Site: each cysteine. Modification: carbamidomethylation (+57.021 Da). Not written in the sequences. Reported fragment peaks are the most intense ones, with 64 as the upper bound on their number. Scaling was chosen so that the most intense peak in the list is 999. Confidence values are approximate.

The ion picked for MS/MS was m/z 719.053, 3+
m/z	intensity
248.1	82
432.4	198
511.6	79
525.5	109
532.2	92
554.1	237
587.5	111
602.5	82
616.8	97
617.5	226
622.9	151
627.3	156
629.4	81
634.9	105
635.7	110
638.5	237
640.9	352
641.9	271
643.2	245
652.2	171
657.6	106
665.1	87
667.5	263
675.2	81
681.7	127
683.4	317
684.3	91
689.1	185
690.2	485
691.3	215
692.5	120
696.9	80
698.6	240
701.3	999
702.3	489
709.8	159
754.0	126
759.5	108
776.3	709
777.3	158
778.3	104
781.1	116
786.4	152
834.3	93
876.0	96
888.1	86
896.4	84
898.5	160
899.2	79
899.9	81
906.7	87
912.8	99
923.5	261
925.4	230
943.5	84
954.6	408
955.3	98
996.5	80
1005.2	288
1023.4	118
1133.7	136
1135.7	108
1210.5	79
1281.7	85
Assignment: LGIQNSYFPLFVSEQALTK (probable)
PTMs: none
Formula: C101H155N23O29
Cleavages seen: 7 of 18
Protein match: proline--tRNA ligase (KP509_34G026500, A0A8T2QJQ5)
Organism: Ceratopteris richardii
Stretches of unproven order: L1-F8, V12-Q15, A16-L17
Annotation: 248.1 -> y2, 432.4 -> y4, 511.6 -> y9^2, 616.8 -> y11^2, 640.9 -> b11^2, 690.2 -> y12^2 or b12^2, 776.3 -> y7 or b7, 923.5 -> b8, 954.6 -> b17^2, 1005.2 -> b18^2, 1133.7 -> b10, 1135.7 -> y10

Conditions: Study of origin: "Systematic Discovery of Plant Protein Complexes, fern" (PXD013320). Sample: Ceratopteris richardii. The sample: run type: fraction series; material: frond extract; extract: native extract, size exclusion chromatography. The peptides result from digestion with trypsin. The instrument used was Orbitrap Fusion. Fragments were measured at unit resolution, so match them within 0.5 m/z.